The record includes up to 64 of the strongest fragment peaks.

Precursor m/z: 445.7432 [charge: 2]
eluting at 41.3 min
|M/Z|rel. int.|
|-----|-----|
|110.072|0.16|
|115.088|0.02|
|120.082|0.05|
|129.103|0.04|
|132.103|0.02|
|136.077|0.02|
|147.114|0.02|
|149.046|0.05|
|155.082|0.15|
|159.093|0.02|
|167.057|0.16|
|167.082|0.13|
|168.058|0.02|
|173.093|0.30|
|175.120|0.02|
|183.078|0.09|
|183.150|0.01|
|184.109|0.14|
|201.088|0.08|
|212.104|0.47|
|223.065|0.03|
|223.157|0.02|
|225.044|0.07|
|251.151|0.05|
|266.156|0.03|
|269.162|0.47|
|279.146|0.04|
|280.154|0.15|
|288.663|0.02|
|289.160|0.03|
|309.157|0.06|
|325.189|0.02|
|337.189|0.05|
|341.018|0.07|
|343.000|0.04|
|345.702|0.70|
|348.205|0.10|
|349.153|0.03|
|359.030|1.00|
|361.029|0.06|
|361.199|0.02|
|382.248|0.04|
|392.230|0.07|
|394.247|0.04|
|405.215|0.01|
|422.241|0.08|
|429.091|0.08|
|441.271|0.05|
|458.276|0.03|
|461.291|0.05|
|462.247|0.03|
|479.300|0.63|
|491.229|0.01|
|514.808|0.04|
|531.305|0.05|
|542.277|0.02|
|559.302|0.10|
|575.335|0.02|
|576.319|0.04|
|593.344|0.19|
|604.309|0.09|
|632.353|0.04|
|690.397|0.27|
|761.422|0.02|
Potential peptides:
  EAPNPIHL - 0.99
Mods: none; Chemical formula: C40H63N11O12; Calculated monoisotopic mass: 889.4658 Da; Bonds covered: 6 of 7; Source protein: Eukaryotic translation initiation factor 3 subunit F (EIF3F, O00303); Neutral mass: 889.472 Da; Residues whose order the peaks leave open: E1-A2
Matched peaks: H immonium at 110.072 | y1 at 132.103 | a2 at 173.093 | b2-H2O at 183.078 | internal PN-CO at 184.109 | b2 at 201.088 | internal PN at 212.104 | y2-H2O at 251.151 | y2 at 269.162 | y5-NH3++ at 288.663 | internal PNP at 309.157 | internal NPI at 325.189 | y6-NH3++ at 337.189 | y6++ at 345.702 | internal PIH at 348.205 | y3 at 382.248 | internal PNPI at 422.241 | y4-H2O at 461.291 | internal NPIH at 462.247 | y4 at 479.300 | b5-H2O at 491.229 | internal PNPIH at 559.302 | y5-NH3 at 576.319 | y5 at 593.344 | b6-H2O at 604.309 | y6 at 690.397

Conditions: Sample species: Homo sapiens. Ions fragmented via HCD.